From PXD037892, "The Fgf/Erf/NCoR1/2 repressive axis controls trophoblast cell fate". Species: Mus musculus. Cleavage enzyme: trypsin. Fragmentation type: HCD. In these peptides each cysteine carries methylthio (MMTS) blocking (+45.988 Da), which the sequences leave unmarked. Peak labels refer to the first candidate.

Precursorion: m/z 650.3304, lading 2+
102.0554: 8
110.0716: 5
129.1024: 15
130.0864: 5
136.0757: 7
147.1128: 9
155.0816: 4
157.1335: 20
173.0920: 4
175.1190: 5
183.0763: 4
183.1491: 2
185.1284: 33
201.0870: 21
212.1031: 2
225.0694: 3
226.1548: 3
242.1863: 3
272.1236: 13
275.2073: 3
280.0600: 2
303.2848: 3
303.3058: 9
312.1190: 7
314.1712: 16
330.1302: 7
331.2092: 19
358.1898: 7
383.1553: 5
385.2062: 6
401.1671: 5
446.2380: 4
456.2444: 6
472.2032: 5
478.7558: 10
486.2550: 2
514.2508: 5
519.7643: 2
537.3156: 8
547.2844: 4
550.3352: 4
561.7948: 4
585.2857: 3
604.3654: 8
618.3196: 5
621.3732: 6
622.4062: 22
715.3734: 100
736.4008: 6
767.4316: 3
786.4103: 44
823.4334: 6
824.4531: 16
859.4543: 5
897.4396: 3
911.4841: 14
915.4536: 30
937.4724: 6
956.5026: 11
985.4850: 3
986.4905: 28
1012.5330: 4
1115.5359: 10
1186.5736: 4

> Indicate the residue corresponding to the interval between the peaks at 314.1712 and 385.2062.
The peaks are 71.0350 apart, matching alanine (A) with residue mass 71.0371.

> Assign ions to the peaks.
102.0554 -> E immonium | 155.0816 -> internal AT-H2O | 157.1335 -> a2+ | 173.0920 -> internal AT | 175.1190 -> y1+ | 183.0763 -> internal AE-H2O | 185.1284 -> b2+ | 201.0870 -> internal AE | 272.1236 -> internal AEA | 312.1190 -> internal EAE-H2O | 314.1712 -> b3+ | 330.1302 -> internal EAE | 331.2092 -> y3+ | 358.1898 -> y7++ | 385.2062 -> b4+ | 401.1671 -> internal AEAE | 446.2380 -> y4+ | 486.2550 -> a5+ | 514.2508 -> b5+ | 547.2844 -> y5+ | 585.2857 -> b6+ | 618.3196 -> y6+ | 715.3734 -> y7+ | 786.4103 -> y8+ | 897.4396 -> y9-H2O+ | 915.4536 -> y9+ | 986.4905 -> y10+ | 1115.5359 -> y11+ | 1186.5736 -> y12+

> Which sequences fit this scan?
LAEAEAPATDGVR
Match confidence: 0.99